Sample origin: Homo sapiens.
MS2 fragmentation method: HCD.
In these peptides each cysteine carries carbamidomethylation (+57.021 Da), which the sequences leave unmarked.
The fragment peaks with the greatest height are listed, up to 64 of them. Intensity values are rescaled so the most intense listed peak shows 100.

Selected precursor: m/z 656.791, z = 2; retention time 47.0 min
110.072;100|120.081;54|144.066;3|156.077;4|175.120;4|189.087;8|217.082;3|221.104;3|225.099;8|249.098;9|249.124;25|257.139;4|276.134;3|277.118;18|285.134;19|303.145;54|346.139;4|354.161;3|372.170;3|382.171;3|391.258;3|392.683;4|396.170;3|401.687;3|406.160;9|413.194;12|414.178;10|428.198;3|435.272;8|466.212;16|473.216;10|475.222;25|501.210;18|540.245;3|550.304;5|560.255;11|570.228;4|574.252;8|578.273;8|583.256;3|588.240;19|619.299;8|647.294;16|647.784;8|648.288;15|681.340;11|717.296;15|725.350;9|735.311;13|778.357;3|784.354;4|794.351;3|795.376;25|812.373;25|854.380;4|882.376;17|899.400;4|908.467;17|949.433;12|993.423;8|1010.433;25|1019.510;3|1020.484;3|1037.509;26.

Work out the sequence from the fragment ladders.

The precursor at m/z 656.791 with charge 2+ has a neutral mass of 1311.567 Da.

The y ions, taken from the C-terminus, build up from water plus a proton (19.018):
y2 303.145: +284.127 = a gap that may be F + H (this step gives no order)
y4 578.273: +275.128 = a gap that may be F + Q, or K + M(+15.99) (this step gives no order)
y6 812.373: +234.100 = a gap that may be A + Y, or F + S, or H + P (this step gives no order)
y7 949.433: +137.060 = H
MH+ minus the last y ion: 363.14 = residues left unassigned

The b series is read from the N-terminus and starts from a proton (1.007):
b2 217.082: +216.075 = a gap that may be D + T, or E + S (this step gives no order)
b4 501.210: +284.128 = a gap that may be F + H (this step gives no order)
b5 588.240: +87.030 = S
b6 735.311: +147.071 = F
b7 882.376: +147.065 = F
b8 1010.433: +128.057 = Q
How far from the last b ion to MH+ minus water? 284.13 = a gap that may be F + H (this step gives no order)

Joining the ladders at b 217.082 and y 949.433: 147.07 = F

So far the sequence reads <gap 216.075>FHSFFQ<gap 284.127>, with masses in place of the unread parts.

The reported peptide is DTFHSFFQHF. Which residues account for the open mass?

216.075: DT, 216.075 by calculation
284.127: HF, 284.127 by calculation
Whole peptide: calculated 1311.567 Da, measured 1311.567.

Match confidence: 0.99
Annotated peaks: 303.145: y2 | 578.273: y4 | 812.373: y6 | 949.433: y7 | 475.222: y7^2 | 217.082: b2 | 501.210: b4 | 588.240: b5 | 735.311: b6 | 882.376: b7 | 1010.433: b8 | 574.252: b9^2 | 285.134: y2-H2O | 413.194: y3-H2O | 414.178: y3-NH3 | 466.212: y7-H2O^2 | 540.245: y8-NH3^2 | 346.139: b3-H2O | 570.228: b5-H2O | 717.296: b6-H2O | 189.087: a2 | 473.216: a4 | 854.380: a7 | 647.784: precursor-H2O^2 | 225.099: int(HS) | 249.124: int(TF) | 276.134: int(FQ) | 372.170: int(FHS) | 110.072: imm. H | 120.081: imm. F